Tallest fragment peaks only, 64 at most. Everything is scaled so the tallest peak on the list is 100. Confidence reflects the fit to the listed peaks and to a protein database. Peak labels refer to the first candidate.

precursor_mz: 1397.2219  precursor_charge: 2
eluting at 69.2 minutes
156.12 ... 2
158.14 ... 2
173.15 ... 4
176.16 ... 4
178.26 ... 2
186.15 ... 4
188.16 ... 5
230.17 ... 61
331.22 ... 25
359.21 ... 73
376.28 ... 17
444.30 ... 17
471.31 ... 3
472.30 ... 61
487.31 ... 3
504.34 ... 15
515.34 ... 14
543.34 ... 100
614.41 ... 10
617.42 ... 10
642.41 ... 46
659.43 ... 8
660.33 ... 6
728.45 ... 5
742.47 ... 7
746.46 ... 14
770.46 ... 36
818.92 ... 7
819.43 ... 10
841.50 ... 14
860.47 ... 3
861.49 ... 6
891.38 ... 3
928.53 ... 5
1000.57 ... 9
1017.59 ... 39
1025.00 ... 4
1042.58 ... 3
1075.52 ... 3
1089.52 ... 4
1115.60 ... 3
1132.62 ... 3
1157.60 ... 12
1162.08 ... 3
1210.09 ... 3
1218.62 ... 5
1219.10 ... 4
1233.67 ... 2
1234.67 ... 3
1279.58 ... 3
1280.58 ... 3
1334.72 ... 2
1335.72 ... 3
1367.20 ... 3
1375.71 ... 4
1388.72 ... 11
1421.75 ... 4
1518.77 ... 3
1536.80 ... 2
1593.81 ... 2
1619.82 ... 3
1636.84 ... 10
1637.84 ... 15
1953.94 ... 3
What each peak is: 230.17 cleaved tag, 331.22 a(1), 359.21 b(1), 376.28 y(1), 444.30 a(2), 472.30 b(2), 487.31 y(2)-NH3, 504.34 y(2), 515.34 a(3), 543.34 b(3), 614.41 a(4), 617.42 y(3), 642.41 b(4), 728.45 y(4)-H2O, 742.47 a(5), 746.46 y(4), 770.46 b(5), 818.92 y(12)++, 819.43 y(12)++ iso1, 841.50 b(6), 861.49 y(5), 928.53 b(7), 1000.57 y(6)-NH3, 1017.59 y(6), 1042.58 b(8), 1115.60 y(7)-NH3, 1132.62 y(7), 1157.60 b(9), 1233.67 y(8), 1234.67 y(8) iso1, 1334.72 y(9), 1335.72 y(9) iso1, 1388.72 prec-NH3++, 1421.75 y(10), 1518.77 y(11)-NH3, 1619.82 y(12)-NH3, 1636.84 y(12), 1637.84 y(12) iso1
Call: (tmt)-ELAVQASNDTNSTTDRDEIQK(tmt)
ID confidence: 0.99
Modifications: a TMT 6/10/11-plex tag on the N-terminus and a TMT 6/10/11-plex tag on K21; Molecular formula: C109[13C]8H195N31[15N]2O45; Precursor error: +3.5 ppm; Backbone bonds with an ion: 19 of 20; Protein: Flagellin (Dhaf_4189, B8FTV4); Position in protein: 92-112; Species: Desulfitobacterium hafniense

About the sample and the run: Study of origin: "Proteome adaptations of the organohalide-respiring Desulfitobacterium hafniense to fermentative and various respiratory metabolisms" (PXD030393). The sample was taken from Desulfitobacterium hafniense DCB-2. Digestion protease: trypsin. Measured on Orbitrap Fusion Lumos (HCD).